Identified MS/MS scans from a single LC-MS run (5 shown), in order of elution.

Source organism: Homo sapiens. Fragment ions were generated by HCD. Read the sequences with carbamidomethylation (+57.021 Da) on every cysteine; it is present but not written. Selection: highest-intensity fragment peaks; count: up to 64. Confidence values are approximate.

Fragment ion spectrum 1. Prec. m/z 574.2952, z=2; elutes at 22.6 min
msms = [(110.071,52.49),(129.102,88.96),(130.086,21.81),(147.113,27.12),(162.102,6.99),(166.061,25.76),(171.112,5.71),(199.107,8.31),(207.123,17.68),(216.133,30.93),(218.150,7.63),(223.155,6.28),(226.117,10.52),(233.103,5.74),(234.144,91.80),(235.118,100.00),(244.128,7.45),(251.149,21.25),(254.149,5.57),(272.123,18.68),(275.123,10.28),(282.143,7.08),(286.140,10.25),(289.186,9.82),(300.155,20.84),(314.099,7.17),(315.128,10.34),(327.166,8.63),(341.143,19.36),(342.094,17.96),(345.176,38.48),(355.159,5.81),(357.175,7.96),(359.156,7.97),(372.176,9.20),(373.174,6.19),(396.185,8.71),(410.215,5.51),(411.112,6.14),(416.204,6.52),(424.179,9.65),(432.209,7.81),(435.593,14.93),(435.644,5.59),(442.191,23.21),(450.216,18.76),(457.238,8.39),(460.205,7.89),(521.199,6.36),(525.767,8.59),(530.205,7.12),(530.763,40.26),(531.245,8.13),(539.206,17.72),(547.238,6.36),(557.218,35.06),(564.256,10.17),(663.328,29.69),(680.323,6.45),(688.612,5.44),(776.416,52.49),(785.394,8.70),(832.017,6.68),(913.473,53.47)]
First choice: PHHLVNSESK
Assignment confidence: 99%
Elemental formula: C49H78N16O16
Calculated monoisotopic mass: 1146.5782 Da
Explained intensity: 61%
Bond coverage: 9 of 9
Organism: Homo sapiens
Measured neutral mass: 1146.576 Da
What each peak is:
110.071: imm H
129.102: y1-H2O+
130.086: y1-NH3+
147.113: y1+
207.123: a2+
216.133: y2-H2O+
223.155: internal HL-CO
234.144: y2+
235.118: b2+
251.149: internal HL
275.123: internal HH
345.176: y3-H2O+
372.176: b3+
432.209: y4-H2O+
450.216: y4+
457.238: y8++
525.767: y9++
547.238: y5-NH3+
564.256: y5+
663.328: y6+
776.416: y7+
785.394: b7+
913.473: y8+

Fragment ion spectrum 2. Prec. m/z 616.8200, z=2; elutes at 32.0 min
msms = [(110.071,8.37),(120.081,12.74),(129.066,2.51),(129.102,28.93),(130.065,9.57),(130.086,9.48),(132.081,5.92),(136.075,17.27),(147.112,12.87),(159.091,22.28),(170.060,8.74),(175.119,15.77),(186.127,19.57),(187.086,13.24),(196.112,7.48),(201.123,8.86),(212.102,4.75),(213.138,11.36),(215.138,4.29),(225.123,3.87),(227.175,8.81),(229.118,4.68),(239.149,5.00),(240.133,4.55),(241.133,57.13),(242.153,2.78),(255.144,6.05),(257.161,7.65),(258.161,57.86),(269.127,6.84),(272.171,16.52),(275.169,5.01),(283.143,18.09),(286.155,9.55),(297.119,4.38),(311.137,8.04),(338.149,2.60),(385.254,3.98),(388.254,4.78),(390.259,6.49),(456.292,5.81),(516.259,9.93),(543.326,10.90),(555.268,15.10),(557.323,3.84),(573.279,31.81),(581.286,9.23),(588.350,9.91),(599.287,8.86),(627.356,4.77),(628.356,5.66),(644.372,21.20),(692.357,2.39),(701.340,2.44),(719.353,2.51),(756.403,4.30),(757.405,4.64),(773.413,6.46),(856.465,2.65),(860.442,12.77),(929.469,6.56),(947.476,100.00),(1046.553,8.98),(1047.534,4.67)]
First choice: WVSSETSALPR
Assignment confidence: 90%
Elemental formula: C54H85N15O18
Calculated monoisotopic mass: 1231.6197 Da
Explained intensity: 40%
Bond coverage: 10 of 10
Measured neutral mass: 1231.625 Da
What each peak is:
159.091: imm W
175.119: y1+
255.144: y2-NH3+
258.161: a2+
272.171: y2+
286.155: b2+
385.254: y3+
456.292: y4+
543.326: y5+
644.372: y6+
773.413: y7+
860.442: y8+
929.469: y9-H2O+
947.476: y9+
1046.553: y10+

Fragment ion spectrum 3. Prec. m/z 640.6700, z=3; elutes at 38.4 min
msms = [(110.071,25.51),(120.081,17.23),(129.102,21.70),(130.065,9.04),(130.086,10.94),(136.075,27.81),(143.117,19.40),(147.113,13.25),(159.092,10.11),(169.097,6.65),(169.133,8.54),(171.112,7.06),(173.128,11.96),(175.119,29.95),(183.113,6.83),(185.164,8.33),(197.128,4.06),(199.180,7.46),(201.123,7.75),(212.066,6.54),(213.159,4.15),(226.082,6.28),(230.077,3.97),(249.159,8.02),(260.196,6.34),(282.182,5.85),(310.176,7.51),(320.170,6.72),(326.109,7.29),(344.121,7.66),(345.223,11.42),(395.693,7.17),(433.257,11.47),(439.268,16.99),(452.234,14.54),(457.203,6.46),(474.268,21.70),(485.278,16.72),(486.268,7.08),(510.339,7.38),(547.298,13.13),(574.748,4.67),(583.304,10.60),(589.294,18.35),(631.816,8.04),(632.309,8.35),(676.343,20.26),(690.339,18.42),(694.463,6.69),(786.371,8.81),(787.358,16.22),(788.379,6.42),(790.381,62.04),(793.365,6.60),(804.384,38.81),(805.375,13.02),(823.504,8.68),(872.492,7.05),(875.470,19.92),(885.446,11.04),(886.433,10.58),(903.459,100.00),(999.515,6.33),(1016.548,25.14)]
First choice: RYINENLIVNTDELGR via the M+1 peak
Assignment confidence: 90%
Elemental formula: C82H135N25O28
Calculated monoisotopic mass: 1917.9908 Da
Explained intensity: 60%
Bond coverage: 13 of 15
Organism: Homo sapiens
Measured neutral mass: 1918.988 Da (M+1 peak)
What each peak is:
136.075: imm Y
143.117: internal LG-CO
171.112: internal LG
175.119: y1+
185.164: internal IV-CO
213.159: internal IV
320.170: b2+
345.223: y3+
395.693: b6++
433.257: b3+
452.234: b7++
474.268: y4+
547.298: b4+
589.294: y5+
676.343: b5+
690.339: y6+
786.371: y7-H2O+
787.358: y7-NH3+
790.381: b6+
804.384: y7+
875.470: a7+
885.446: b7-H2O+
886.433: b7-NH3+
903.459: b7+
999.515: b8-NH3+
1016.548: b8+

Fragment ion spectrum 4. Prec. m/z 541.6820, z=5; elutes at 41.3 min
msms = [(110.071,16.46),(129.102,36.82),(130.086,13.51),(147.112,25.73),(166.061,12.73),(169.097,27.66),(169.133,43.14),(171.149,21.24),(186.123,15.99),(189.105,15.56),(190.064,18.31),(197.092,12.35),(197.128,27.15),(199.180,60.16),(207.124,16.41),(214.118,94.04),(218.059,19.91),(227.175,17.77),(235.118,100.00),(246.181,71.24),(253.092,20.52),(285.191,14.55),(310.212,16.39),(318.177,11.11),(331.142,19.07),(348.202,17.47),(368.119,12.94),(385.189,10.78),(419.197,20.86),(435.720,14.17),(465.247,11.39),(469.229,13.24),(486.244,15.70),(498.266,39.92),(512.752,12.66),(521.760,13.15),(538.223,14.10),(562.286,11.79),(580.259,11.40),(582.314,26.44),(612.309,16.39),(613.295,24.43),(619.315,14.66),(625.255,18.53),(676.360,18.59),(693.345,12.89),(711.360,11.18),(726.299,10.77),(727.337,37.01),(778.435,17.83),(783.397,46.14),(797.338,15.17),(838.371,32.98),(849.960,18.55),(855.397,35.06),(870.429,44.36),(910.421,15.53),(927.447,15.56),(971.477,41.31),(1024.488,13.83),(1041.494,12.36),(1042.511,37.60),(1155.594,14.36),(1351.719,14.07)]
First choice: GVVNCLEPHPHLPVLATSGLDHDVK
Assignment confidence: 90%
Elemental formula: C119H190N34O36S
Calculated monoisotopic mass: 2703.3803 Da
Explained intensity: 39%
Bond coverage: 11 of 24
Organism: Homo sapiens
Measured neutral mass: 2703.374 Da
What each peak is:
110.071: imm H
129.102: a2+
130.086: y1-NH3+
147.112: y1+
246.181: y2+
310.212: internal LPV
348.202: internal PHL
368.119: internal DHD
435.720: y8++
469.229: internal PHPH
486.244: y9++
498.266: y4+
512.752: y10-H2O++
521.760: y10++
582.314: internal PHPHL
613.295: y5+
676.360: y13++
783.397: y7+
849.960: y16++
870.429: y8+
971.477: y9+
1042.511: y10+
1155.594: y11+
1351.719: y13+

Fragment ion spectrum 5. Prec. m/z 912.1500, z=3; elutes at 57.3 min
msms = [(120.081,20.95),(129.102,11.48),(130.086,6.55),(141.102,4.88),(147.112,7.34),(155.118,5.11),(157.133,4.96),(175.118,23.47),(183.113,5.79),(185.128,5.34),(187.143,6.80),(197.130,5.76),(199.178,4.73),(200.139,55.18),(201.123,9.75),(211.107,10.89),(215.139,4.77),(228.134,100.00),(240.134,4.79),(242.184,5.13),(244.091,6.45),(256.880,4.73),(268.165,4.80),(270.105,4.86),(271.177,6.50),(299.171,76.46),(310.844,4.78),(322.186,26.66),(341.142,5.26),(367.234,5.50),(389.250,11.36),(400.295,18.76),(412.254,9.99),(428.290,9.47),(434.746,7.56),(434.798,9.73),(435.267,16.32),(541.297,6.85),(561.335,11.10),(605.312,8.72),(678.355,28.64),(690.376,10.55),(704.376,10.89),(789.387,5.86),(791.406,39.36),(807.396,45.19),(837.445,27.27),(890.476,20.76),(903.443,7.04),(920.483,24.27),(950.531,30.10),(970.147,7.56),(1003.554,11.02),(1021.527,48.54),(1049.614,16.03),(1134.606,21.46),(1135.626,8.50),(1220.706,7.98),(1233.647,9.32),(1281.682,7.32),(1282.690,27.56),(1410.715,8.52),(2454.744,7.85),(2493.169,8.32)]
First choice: (+42.01)-KDALEGEKNIAIEFLTLENEIFR
Assignment confidence: 95%
Elemental formula: C123H196N30O40
Calculated monoisotopic mass: 2733.4225 Da
Explained intensity: 37%
Bond coverage: 10 of 22
Organism: Homo sapiens
Measured neutral mass: 2733.428 Da
What each peak is:
120.081: imm F
175.118: y1+
299.171: internal NIA
322.186: y2+
412.254: internal NIAI
435.267: y3+
678.355: y5+
789.387: y6-H2O+
807.396: y6+
903.443: y7-NH3+
920.483: y7+
1021.527: y8+
1134.606: y9+
1281.682: y10+
1410.715: y11+